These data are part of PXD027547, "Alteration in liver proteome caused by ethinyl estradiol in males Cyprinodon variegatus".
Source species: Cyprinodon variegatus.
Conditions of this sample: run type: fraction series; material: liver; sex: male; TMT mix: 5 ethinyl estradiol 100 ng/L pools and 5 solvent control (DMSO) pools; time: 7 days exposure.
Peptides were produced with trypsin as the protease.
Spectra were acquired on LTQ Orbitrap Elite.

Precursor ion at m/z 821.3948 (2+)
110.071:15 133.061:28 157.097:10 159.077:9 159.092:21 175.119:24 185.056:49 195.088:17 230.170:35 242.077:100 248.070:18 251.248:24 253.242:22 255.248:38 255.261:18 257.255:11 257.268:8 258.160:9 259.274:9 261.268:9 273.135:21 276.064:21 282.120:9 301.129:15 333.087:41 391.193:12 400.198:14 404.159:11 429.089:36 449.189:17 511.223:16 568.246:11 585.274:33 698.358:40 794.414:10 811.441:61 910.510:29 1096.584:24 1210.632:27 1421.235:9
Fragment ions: 110.071 Imm-H | 157.097 int. GV | 159.092 Imm-W | 175.119 y1 | 195.088 int. GH | 248.070 a2 | 273.135 int. NW-CO | 276.064 b2 | 282.120 int. GHS | 301.129 int. NW | 333.087 b3 | 391.193 y3 | 400.198 int. VNW | 511.223 y4-NH3 | 568.246 y5-NH3 | 585.274 y5 | 698.358 y6 | 794.414 y7-NH3 | 811.441 y7 | 910.510 y8 | 1096.584 y9 | 1210.632 y10
Peptide: DC(+57.02)GVNWVILGHSER
Assignment confidence: near certain
Competing matches: none in contention
PTMs: carbamidomethylation on C2
Elemental formula: C70H108N22O22S
Monoisotopic mass: 1640.7729 Da
Protein's organism: Cyprinodon variegatus
Measured neutral mass: 1640.775 Da
Residues the ladder does not order: D1-C2, G10-H11, S12-E13